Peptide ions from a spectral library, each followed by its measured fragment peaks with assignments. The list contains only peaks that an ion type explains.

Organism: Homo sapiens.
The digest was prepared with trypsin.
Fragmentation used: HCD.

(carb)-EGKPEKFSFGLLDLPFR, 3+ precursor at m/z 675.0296
120.081: 270 "Imm-F" | 143.118: 45 "int(GL-CO)" | 145.061: 115 "a1+" | 171.113: 50 "int(GL)" | 173.056: 147 "b1+" |
175.119: 185 "y1+" | 186.124: 551 "int(GK)" | 199.108: 80 "int(PE-CO)" | 207.113: 99 "int(FS-CO)" | 210.124: 40 "y3++" |
227.103: 133 "int(PE)" | 235.108: 54 "int(FS)" | 292.129: 57 "int(SFG)" | 305.160: 46 "y2-NH3+" | 322.187: 69 "y2+" |
355.197: 215 "int(KPE)" | 402.214: 192 "y3-NH3+" | 419.240: 459 "y3+" | 502.265: 133 "int(PEKF)" | 532.324: 999 "y4+" |
584.266: 52 "b5+" | 589.297: 72 "int(PEKFS)" | 647.351: 675 "y5+" | 720.404: 58 "y12++" | 736.364: 51 "int(PEKFSF)" |
760.435: 601 "y6+" | 833.454: 141 "y14++" | 873.519: 144 "y7+" | 930.541: 546 "y8+" | 1077.610: 222 "y9+" |
1150.553: 43 "b10+" | 1164.641: 305 "y10+" | 1311.712: 194 "y11+" | 1439.805: 58 "y12+"
Estimated probability: 0.99

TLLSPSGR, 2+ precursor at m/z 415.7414
173.129: 23 "int(LS-CO)" | 175.119: 61 "y1+" | 187.144: 906 "a2+" | 201.124: 44 "int(LS)" | 208.617: 65 "y4++" |
215.139: 379 "b2+" | 319.172: 15 "y3+" | 328.223: 26 "b3+" | 399.200: 54 "y4-NH3+" | 485.247: 16 "y5-H2O+" |
503.258: 470 "y5+" | 598.330: 42 "y6-H2O+" | 616.342: 999 "y6+" | 729.430: 25 "y7+"
Estimated probability: 0.99